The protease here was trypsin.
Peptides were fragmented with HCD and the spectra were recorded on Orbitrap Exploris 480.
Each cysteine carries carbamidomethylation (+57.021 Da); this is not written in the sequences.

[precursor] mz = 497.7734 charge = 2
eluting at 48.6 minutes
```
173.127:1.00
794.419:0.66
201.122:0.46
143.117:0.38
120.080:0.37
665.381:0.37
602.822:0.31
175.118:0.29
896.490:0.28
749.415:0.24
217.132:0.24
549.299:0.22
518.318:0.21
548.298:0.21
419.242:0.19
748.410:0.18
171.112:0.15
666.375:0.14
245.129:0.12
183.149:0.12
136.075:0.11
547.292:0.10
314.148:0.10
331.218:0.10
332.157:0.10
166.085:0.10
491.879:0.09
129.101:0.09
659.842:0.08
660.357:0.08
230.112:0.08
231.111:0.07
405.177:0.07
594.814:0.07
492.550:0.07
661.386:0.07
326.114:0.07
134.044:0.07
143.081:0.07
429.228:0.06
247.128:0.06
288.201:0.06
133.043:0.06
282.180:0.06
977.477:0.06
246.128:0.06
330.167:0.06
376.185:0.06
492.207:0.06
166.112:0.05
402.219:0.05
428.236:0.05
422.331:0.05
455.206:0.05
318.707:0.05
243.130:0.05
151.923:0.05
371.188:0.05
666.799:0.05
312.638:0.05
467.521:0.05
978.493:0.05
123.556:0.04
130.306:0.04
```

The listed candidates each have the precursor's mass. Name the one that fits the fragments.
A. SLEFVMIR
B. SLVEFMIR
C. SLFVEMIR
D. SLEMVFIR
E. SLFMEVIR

Answer: A
Series b and y, matched ions: 8 for A, 6 for B, 5 for C, 6 for D and 4 for E.

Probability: 99%
Fragment matches:
120.08 imm. F
173.13 a(2)
175.12 y(1)
201.12 b(2)
245.13 int. MI
288.20 y(2)
330.17 b(3)
376.19 int. EFV
402.22 y(3)-NH3
419.24 y(3)
518.32 y(4)
665.38 y(5)
794.42 y(6)